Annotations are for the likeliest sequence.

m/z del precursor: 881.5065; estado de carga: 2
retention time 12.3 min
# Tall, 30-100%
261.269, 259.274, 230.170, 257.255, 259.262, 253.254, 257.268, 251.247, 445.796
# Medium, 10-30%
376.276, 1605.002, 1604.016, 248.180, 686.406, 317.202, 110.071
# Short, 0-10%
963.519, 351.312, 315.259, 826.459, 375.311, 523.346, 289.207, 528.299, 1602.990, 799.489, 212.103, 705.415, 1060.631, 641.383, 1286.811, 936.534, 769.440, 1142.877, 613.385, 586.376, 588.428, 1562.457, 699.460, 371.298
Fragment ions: 376.28 y1 +K[TMT6plex]; 523.35 y2 +F; 686.41 y3 +Y; 799.49 y4 +I; 317.20 b1 +[TMT6plex]-S; 528.30 b3 +PN; 641.38 b4 +L; 769.44 b5 +Q; 826.46 b6 +G; 963.52 b7 +H; 289.21 a1; 613.39 a4; 110.07 imm. H; 230.17 cleaved tag
Candidates: {"[TMT6plex]-SPNLQGHIYFK[TMT6plex]": 0.90}
Formula: C77[13C]8H130N18[15N]2O20
Calculated monoisotopic mass: 1760.9979 Da
Precursor mass error: +0.3 ppm
Matched intensity: 23%
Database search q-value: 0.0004
Taxon: Mytilus galloprovincialis

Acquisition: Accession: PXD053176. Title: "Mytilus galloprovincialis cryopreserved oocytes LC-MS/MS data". Sampled organism(s): Mytilus galloprovincialis. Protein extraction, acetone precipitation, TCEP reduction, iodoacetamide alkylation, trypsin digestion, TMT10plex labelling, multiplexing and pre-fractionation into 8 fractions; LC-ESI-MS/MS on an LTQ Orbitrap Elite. Sample details: material: oocytes; multiplexed conditions: seawater control, DMSO 1.5 M, ethylene glycol 1.5 M, each cryoprotectant with flash freezing or monitored slow freezing; fraction: 8. The digestion used trypsin. Instrument used: LTQ Orbitrap Elite.